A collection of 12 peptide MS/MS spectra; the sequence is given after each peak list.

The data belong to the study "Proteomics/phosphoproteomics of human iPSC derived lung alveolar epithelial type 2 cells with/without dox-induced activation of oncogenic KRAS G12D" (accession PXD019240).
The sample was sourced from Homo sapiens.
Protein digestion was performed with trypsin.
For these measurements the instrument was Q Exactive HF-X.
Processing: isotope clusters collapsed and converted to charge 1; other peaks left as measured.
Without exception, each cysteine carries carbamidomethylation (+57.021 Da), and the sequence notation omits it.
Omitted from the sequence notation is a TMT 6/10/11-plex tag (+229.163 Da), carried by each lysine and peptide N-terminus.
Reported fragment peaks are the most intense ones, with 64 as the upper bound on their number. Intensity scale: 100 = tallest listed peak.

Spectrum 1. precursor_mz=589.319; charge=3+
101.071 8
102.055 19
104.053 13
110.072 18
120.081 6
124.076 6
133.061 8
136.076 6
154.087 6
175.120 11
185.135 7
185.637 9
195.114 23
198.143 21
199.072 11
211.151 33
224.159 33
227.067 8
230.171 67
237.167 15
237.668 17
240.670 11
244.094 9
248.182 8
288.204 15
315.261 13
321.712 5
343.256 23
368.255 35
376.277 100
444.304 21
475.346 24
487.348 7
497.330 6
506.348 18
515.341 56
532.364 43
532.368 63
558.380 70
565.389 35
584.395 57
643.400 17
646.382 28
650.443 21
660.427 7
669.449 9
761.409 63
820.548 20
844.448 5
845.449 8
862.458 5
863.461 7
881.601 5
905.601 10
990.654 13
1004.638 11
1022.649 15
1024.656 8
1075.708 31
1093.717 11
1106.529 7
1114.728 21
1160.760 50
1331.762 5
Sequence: ITAMDTEDQGVK
ID confidence: very high, 99%
Cleavages seen: 10 of 11; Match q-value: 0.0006; Source protein: Ran-binding protein 3 (RANBP3, Q9H6Z4); Order not shown by the fragments: E7-D8
Peaks accounted for: 101.071 Imm-Q | 102.055 Imm-E | 104.053 Imm-M | 230.171 cleaved tag | 315.261 a1 | 343.256 b1 | 376.277 y1 | 444.304 b2 | 475.346 y2 | 487.348 a3 | 497.330 b3-H2O | 515.341 b3 | 532.364 y3 | 643.400 y4-NH3 | 646.382 b4 | 660.427 y4 | 761.409 b5 | 844.448 b6-H2O | 862.458 b6 | 1106.529 b8

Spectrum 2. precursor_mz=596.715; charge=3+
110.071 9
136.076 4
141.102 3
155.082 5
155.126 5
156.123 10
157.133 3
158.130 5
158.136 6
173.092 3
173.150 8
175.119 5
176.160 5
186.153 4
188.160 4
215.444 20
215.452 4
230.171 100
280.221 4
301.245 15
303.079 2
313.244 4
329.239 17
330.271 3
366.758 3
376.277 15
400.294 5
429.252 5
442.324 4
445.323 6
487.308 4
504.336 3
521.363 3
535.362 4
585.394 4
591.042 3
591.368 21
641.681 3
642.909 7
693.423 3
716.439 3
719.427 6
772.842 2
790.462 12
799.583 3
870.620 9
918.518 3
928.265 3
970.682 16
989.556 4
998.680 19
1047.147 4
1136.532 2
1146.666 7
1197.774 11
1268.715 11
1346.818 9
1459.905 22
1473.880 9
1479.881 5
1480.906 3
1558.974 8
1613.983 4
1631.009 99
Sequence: VLKAQAQSQK
ID confidence: very high, 99%
Cleavages seen: 9 of 9; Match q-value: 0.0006; Source protein: Large ribosomal subunit protein eL34 (RPL34, P49207); Order not shown by the fragments: none
Peaks accounted for: 230.171 cleaved tag | 301.245 a1 | 329.239 b1 | 376.277 y1 | 400.294 b3++ | 442.324 b2 | 487.308 y2-NH3 | 504.336 y2 | 535.362 b6++ | 591.042 p-NH3+++ | 591.368 y3 | 642.909 b8++ | 719.427 y4 | 790.462 y5 | 799.583 b3 | 870.620 b4 | 918.518 y6 | 970.682 a5 | 989.556 y7 | 998.680 b5 | 1197.774 b7 | 1346.818 y8 | 1459.905 y9

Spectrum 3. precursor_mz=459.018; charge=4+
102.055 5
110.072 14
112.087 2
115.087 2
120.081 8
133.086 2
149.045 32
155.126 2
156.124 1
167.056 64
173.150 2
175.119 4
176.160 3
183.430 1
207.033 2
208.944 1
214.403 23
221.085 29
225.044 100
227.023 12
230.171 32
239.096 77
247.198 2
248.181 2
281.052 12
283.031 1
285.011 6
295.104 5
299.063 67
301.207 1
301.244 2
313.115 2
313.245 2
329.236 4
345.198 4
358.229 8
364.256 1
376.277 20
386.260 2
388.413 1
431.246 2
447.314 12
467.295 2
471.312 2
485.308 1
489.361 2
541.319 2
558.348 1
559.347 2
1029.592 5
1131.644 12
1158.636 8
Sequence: QISSLRDEVEAK
ID confidence: high, 90%
Cleavages seen: 7 of 11; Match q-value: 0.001; Source protein: Kinesin-1 heavy chain (KIF5B, P33176); Order not shown by the fragments: S4-D7, V9-E10
Peaks accounted for: 102.055 Imm-E | 112.087 Imm-R-NH3 | 230.171 cleaved tag | 358.229 b1 | 376.277 y1 | 447.314 y2 | 471.312 b2 | 541.319 b3-NH3 | 558.348 b3 | 1029.592 b7 | 1158.636 b8

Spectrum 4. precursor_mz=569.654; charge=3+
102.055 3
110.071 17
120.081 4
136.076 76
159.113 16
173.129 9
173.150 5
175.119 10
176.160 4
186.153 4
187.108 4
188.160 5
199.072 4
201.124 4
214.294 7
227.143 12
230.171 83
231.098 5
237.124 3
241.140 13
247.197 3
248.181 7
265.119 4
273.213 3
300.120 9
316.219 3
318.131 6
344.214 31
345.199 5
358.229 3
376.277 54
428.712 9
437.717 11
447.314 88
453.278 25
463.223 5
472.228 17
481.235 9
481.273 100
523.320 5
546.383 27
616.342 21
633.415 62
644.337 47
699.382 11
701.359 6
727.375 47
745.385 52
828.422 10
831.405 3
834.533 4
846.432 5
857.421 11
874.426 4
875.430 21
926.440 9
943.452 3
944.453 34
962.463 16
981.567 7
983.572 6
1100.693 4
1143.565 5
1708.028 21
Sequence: NHYTESISVAK
ID confidence: very high, 99%
Cleavages seen: 10 of 10; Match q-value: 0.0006; Source protein: Sialidase-1 (NEU1, Q99519); Order not shown by the fragments: none
Peaks accounted for: 102.055 Imm-E | 110.071 Imm-H | 136.076 Imm-Y | 159.113 int. SV-CO | 173.129 int. SI-CO | 187.108 int. SV | 201.124 int. SI | 230.171 cleaved tag | 231.098 int. TE | 237.124 int. YT-CO | 241.140 b2++ | 265.119 int. YT | 300.120 int. TES-H2O | 316.219 a1 | 318.131 int. TES | 344.214 b1 | 376.277 y1 | 428.712 b5-H2O++ | 437.717 b5++ | 447.314 y2 | 453.278 a2 | 472.228 b6-H2O++ | 481.235 b6++ | 481.273 b2 | 546.383 y3 | 616.342 a3 | 633.415 y4 | 644.337 b3 | 727.375 b4-H2O | 745.385 b4 | 846.432 a5 | 874.426 b5 | 943.452 b6-H2O | 1143.565 b8-H2O

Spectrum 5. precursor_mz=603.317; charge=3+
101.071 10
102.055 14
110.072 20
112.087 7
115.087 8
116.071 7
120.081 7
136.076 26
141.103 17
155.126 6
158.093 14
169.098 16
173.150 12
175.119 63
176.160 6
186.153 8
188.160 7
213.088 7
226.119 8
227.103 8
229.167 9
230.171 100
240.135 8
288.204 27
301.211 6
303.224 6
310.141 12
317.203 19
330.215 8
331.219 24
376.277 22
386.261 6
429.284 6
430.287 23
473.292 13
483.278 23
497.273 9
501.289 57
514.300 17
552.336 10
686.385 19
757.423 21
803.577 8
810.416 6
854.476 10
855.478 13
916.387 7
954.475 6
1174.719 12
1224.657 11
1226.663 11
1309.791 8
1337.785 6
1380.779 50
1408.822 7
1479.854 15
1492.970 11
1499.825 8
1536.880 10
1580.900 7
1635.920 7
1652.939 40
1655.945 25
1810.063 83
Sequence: SPSPPDGSPAATPEIR
ID confidence: very high, 99%
Cleavages seen: 9 of 15; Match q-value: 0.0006; Source protein: Myc box-dependent-interacting protein 1 (BIN1, O00499); Order not shown by the fragments: P2-S3, P4-D6, G7-S8, A11-T12, P13-E14
Peaks accounted for: 102.055 Imm-E | 112.087 Imm-R-NH3 | 158.093 y1-NH3 | 175.119 y1 | 230.171 cleaved tag | 240.135 int. PAA | 288.204 y2 | 310.141 int. PPD | 317.203 b1 | 386.261 a2 | 473.292 a3 | 483.278 b3-H2O | 497.273 y4-NH3 | 501.289 b3 | 514.300 y4 | 686.385 y6 | 757.423 y7 | 810.416 b6 | 854.476 y8 | 954.475 b8

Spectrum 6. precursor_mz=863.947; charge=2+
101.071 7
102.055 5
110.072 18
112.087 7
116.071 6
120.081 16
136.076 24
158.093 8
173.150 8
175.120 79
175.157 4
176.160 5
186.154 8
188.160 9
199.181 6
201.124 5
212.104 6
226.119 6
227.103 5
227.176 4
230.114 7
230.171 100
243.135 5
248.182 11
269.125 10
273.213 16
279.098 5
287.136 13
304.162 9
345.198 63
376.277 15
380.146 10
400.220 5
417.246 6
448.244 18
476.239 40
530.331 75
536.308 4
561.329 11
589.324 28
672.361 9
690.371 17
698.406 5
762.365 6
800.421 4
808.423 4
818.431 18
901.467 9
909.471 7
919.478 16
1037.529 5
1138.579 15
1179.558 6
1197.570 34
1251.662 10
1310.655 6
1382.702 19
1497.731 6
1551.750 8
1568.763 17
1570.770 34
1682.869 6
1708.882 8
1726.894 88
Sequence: DMLTQTYDLIER
ID confidence: very high, 99%
Cleavages seen: 10 of 11; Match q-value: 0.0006; Source protein: General transcription factor 3C polypeptide 1 (GTF3C1, Q12789); Order not shown by the fragments: Y7-D8
Peaks accounted for: 101.071 Imm-Q | 102.055 Imm-E | 112.087 Imm-R-NH3 | 136.076 Imm-Y | 158.093 y1-NH3 | 175.120 y1 | 199.181 int. LI-CO | 212.104 int. TQ-H2O | 227.176 int. LI | 230.114 int. TQ | 230.171 cleaved tag | 243.135 int. IE | 279.098 int. YD | 287.136 y2-NH3 | 304.162 y2 | 345.198 b1 | 380.146 int. TYD | 400.220 y3-NH3 | 417.246 y3 | 448.244 a2 | 476.239 b2 | 530.331 y4 | 561.329 a3 | 589.324 b3 | 672.361 b4-H2O | 690.371 b4 | 800.421 b5-H2O | 808.423 y6 | 818.431 b5 | 901.467 b6-H2O | 909.471 y7 | 919.478 b6 | 1037.529 y8 | 1138.579 y9 | 1179.558 b8-H2O | 1197.570 b8 | 1251.662 y10 | 1310.655 b9 | 1382.702 y11 | 1726.894 p

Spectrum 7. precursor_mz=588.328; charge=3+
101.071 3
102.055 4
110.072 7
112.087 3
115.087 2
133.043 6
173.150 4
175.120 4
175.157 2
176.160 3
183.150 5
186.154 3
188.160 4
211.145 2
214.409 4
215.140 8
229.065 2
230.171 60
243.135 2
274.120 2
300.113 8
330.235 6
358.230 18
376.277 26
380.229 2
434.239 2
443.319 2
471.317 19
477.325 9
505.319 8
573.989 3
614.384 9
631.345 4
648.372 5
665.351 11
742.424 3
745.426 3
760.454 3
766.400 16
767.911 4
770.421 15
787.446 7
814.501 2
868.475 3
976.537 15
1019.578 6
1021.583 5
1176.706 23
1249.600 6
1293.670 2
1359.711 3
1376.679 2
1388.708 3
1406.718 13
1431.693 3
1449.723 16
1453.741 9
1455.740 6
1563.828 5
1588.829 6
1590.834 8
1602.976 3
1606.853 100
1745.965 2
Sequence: QLCRPLTCEK
ID confidence: very high, 99%
Cleavages seen: 8 of 9; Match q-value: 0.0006; Source protein: Nucleolar protein 14 (NOP14, P78316); Order not shown by the fragments: P5-L6
Peaks accounted for: 101.071 Imm-Q | 102.055 Imm-E | 112.087 Imm-R-NH3 | 133.043 Imm-C(cam) | 230.171 cleaved tag | 330.235 a1 | 358.230 b1 | 376.277 y1 | 434.239 b5-NH3++ | 443.319 a2 | 471.317 b2 | 505.319 y2 | 631.345 b3 | 665.351 y3 | 766.400 y4 | 770.421 b4-NH3 | 787.446 b4 | 976.537 y6

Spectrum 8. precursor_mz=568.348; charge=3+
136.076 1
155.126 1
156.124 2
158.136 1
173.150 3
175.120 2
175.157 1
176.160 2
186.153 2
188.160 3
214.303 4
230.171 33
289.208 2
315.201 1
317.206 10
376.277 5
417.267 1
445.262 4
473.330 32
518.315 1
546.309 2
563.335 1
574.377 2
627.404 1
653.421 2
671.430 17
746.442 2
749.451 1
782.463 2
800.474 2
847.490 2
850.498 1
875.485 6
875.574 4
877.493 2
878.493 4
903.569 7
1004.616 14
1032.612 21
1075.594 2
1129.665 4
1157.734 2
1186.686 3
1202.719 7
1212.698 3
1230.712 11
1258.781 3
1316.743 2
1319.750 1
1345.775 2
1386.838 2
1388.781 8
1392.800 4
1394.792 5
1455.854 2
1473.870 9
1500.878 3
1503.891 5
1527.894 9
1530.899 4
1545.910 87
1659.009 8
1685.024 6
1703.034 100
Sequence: SQTKEPTPK
ID confidence: very high, 99%
Cleavages seen: 8 of 8; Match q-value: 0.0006; Source protein: DNA (cytosine-5)-methyltransferase 1 (DNMT1, P26358); Order not shown by the fragments: none
Peaks accounted for: 230.171 cleaved tag | 289.208 a1 | 317.206 b1 | 376.277 y1 | 417.267 a2 | 445.262 b2 | 473.330 y2 | 518.315 a3 | 546.309 b3 | 574.377 y3 | 653.421 y4-H2O | 671.430 y4 | 782.463 y5-H2O | 800.474 y5 | 875.574 a4 | 903.569 b4 | 1004.616 a5 | 1032.612 b5 | 1129.665 b6 | 1157.734 y6 | 1202.719 a7 | 1212.698 b7-H2O | 1230.712 b7 | 1258.781 y7 | 1386.838 y8 | 1703.034 p

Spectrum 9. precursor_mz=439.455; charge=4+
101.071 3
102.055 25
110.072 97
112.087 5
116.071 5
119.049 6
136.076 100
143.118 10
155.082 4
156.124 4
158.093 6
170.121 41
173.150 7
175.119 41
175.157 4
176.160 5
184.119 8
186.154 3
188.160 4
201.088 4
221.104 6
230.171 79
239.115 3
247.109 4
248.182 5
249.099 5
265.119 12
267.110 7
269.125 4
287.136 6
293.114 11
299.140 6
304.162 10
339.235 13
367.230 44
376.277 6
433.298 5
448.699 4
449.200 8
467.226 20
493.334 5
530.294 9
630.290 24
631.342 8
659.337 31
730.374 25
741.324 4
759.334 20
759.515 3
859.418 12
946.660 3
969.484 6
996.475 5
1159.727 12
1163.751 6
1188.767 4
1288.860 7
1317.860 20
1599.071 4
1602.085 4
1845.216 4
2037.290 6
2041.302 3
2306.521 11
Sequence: HYEAEHEYYER
ID confidence: very high, 99%
Cleavages seen: 10 of 10; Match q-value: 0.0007; Source protein: EPM2A-interacting protein 1 (EPM2AIP1, Q7L775); Order not shown by the fragments: none
Peaks accounted for: 102.055 Imm-E | 110.072 Imm-H | 112.087 Imm-R-NH3 | 136.076 Imm-Y | 158.093 y1-NH3 | 175.119 y1 | 184.119 b1++ | 201.088 int. EA | 230.171 cleaved tag | 239.115 int. EH-CO | 249.099 int. EH-H2O | 265.119 int. YE-CO | 267.110 int. EH | 287.136 y2-NH3 | 293.114 int. YE | 304.162 y2 | 339.235 a1 | 367.230 b1 | 448.699 y6++ | 467.226 y3 | 530.294 b2 | 630.290 y4 | 631.342 a3 | 659.337 b3 | 730.374 b4 | 741.324 y5-H2O | 759.334 y5 | 859.418 b5 | 996.475 b6

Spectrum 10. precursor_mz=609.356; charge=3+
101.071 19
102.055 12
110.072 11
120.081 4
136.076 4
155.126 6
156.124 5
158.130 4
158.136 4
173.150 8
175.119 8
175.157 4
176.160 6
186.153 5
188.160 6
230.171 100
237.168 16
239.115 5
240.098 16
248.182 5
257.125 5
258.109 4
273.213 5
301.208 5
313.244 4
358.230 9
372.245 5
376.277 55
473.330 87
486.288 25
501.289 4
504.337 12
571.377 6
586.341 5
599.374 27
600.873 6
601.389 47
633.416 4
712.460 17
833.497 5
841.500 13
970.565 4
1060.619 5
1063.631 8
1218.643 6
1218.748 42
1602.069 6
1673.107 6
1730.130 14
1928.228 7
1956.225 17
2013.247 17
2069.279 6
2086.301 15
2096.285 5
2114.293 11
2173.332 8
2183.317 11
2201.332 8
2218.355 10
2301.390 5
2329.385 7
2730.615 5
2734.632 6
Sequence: QQLLEQQQPQK
ID confidence: very high, 99%
Cleavages seen: 8 of 10; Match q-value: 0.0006; Source protein: SR-related and CTD-associated factor 8 (SCAF8, Q9UPN6); Order not shown by the fragments: none
Peaks accounted for: 101.071 Imm-Q | 102.055 Imm-E | 230.171 cleaved tag | 358.230 b1 | 376.277 y1 | 486.288 b2 | 504.337 y2 | 571.377 a3 | 599.374 b3 | 601.389 y3 | 712.460 b4 | 841.500 b5

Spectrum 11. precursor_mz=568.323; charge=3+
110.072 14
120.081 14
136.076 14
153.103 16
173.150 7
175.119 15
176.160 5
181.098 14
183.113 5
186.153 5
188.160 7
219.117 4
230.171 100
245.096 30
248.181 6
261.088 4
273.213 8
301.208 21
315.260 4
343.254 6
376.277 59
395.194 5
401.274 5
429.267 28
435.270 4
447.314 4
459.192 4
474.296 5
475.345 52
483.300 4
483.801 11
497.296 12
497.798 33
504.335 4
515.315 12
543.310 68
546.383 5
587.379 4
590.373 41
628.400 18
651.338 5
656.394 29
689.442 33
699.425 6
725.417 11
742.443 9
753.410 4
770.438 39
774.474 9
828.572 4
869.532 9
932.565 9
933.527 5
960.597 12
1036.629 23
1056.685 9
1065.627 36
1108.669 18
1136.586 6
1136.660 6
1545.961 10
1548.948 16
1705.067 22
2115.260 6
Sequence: AQNLNPM(+15.99)VDVK
ID confidence: very high, 99%
Cleavages seen: 9 of 10; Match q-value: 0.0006; Source protein: SUMO-activating enzyme subunit 1 (SAE1, Q9UBE0); Order not shown by the fragments: P6-M7
Peaks accounted for: 230.171 cleaved tag | 245.096 int. PM(+15.99) | 273.213 a1 | 301.208 b1 | 376.277 y1 | 401.274 a2 | 429.267 b2 | 459.192 int. PM(+15.99)VD | 475.345 y2 | 515.315 a3 | 543.310 b3 | 590.373 y3 | 628.400 a4 | 656.394 b4 | 689.442 y4 | 742.443 a5 | 753.410 b5-NH3 | 770.438 b5 | 869.532 y6-CH4SO | 933.527 y6

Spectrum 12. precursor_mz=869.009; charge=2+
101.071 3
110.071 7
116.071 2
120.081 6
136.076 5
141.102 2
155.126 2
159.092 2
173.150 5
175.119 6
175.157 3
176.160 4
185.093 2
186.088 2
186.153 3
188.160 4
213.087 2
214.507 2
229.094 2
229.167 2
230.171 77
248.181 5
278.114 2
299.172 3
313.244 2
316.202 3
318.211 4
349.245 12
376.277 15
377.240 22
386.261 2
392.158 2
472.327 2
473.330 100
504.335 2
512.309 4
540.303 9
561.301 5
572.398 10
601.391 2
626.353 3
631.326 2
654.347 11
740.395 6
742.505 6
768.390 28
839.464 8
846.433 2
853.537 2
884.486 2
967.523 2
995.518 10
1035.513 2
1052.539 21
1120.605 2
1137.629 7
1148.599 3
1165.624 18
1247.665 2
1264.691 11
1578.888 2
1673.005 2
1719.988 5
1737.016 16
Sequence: FYNNVQGLVPK
ID confidence: very high, 99%
Cleavages seen: 9 of 10; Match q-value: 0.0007; Source protein: Protein RRP5 homolog (PDCD11, Q14690); Order not shown by the fragments: V5-Q6
Peaks accounted for: 101.071 Imm-Q | 120.081 Imm-F | 136.076 Imm-Y | 186.088 int. QG | 229.094 int. NN | 230.171 cleaved tag | 278.114 int. YN | 299.172 int. QGL | 349.245 a1 | 376.277 y1 | 377.240 b1 | 392.158 int. YNN | 473.330 y2 | 512.309 a2 | 540.303 b2 | 572.398 y3 | 626.353 a3 | 654.347 b3 | 740.395 a4 | 742.505 y5 | 768.390 b4 | 853.537 y6-NH3 | 967.523 a6 | 995.518 b6 | 1035.513 b7-NH3 | 1052.539 b7 | 1137.629 a8 | 1148.599 b8-NH3 | 1165.624 b8 | 1247.665 b9-NH3 | 1264.691 b9 | 1737.016 p